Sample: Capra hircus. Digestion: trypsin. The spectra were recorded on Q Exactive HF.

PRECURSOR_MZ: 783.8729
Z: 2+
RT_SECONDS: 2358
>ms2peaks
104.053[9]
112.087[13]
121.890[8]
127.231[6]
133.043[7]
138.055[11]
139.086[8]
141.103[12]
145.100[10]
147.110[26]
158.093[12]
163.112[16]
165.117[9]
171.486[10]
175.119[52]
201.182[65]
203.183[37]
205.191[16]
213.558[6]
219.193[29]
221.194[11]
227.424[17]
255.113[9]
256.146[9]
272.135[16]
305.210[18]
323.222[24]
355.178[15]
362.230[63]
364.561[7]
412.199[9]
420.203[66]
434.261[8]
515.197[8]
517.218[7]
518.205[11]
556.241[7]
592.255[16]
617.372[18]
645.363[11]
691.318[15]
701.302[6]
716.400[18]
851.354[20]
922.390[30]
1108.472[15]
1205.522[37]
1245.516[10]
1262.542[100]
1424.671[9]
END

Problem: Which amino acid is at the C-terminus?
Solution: The residue is arginine (R).

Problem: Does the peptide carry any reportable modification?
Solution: Yes, it bears an iTRAQ 8-plex tag on the N-terminus and carbamidomethylation on C5.

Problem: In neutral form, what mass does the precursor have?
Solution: The value is 1565.731 Da, the product of (m/z − 1.00728) and 2.

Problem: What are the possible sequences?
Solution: (itraq8)-GPWAC(cam)VGDMNR [0.99]

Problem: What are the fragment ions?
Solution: 104.053 [M immonium], 112.087 [R-NH3 immonium], 133.043 [C(cam) immonium], 158.093 [y1-NH3], 175.119 [y1], 272.135 [y2-NH3], 355.178 [int. PWA], 362.230 [b1], 420.203 [y3], 517.218 [y4-H2O], 518.205 [y4-NH3], 592.255 [y5], 617.372 [a3], 645.363 [b3], 691.318 [y6], 716.400 [b4], 851.354 [y7], 922.390 [y8], 1108.472 [y9], 1205.522 [y10]

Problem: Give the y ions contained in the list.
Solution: y1, y3, y5, y6, y7, y8, y9 and y10.

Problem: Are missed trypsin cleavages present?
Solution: Count: 0.